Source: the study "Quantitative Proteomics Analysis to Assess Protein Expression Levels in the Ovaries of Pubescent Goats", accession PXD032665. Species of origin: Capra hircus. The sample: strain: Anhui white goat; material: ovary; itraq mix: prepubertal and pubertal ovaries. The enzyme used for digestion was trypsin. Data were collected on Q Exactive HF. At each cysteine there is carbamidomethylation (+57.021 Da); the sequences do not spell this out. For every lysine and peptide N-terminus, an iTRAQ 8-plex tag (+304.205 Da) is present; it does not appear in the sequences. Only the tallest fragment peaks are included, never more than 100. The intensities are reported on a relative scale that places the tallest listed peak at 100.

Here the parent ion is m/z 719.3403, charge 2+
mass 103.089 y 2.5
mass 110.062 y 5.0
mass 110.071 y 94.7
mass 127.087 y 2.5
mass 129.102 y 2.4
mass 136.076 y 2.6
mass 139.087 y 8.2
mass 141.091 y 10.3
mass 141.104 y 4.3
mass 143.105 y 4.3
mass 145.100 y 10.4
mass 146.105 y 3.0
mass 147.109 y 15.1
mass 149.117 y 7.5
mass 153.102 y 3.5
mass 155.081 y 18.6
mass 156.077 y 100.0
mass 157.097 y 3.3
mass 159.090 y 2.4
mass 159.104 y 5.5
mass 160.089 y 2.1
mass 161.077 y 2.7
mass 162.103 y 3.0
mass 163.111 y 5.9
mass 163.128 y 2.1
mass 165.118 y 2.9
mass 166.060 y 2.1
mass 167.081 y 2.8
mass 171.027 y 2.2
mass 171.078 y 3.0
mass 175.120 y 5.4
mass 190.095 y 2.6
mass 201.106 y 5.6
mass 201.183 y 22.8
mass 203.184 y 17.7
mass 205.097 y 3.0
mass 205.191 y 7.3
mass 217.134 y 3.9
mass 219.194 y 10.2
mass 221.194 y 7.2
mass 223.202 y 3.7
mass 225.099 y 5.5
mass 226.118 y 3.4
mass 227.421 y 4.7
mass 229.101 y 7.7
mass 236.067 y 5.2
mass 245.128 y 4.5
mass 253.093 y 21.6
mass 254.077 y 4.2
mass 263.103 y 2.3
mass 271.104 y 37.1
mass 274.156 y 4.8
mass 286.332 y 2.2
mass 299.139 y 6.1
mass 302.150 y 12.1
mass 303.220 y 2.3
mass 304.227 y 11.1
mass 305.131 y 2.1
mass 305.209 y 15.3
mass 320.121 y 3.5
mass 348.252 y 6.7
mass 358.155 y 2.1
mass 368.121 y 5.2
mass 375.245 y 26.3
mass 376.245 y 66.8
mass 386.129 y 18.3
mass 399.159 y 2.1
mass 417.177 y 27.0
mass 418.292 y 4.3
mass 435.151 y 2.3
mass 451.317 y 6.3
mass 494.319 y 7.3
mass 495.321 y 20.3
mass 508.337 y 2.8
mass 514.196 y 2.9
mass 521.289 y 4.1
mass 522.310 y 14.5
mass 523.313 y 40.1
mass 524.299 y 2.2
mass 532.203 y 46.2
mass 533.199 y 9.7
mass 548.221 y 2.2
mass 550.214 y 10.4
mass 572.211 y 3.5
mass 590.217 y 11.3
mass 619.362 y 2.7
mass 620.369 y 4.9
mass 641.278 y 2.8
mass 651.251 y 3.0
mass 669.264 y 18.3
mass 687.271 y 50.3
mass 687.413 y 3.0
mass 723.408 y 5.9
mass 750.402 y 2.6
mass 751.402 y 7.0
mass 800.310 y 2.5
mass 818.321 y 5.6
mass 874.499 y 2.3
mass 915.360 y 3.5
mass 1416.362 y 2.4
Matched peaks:
- 110.071: H immonium
- 127.087: PG-CO internal
- 155.081: PG internal
- 156.077: y1+
- 201.106: PM-CO internal
- 205.097: GF internal
- 217.134: FP-CO internal
- 229.101: PM internal
- 245.128: FP internal
- 253.093: y2-H2O+
- 263.103: FD internal
- 271.104: y2+
- 302.150: PGF internal
- 320.121: GFD internal
- 348.252: a1+
- 368.121: y3-H2O+
- 376.245: b1+
- 386.129: y3+
- 417.177: PGFD internal
- 435.151: GFDD internal
- 495.321: a2+
- 523.313: b2+
- 532.203: PGFDD internal
- 533.199: y4+
- 572.211: y5-H2O+
- 590.217: y5+
- 620.369: b3+
- 669.264: y6-H2O+
- 687.271: y6+
- 751.402: b4+
- 800.310: y7-H2O+
- 818.321: y7+
- 915.360: y8+
Top hit: AFPMPGFDDH
Confidence: high, 99%
Mods: only the fixed ones
Calculated mass: 1436.6701 Da
Bonds covered: 9 of 9
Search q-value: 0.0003
Protein: Serine hydroxymethyltransferase (SHMT2, A0A452DPN1)
Residues: 493-502
Observed mass: 1436.666 Da
Order not shown by the fragments: none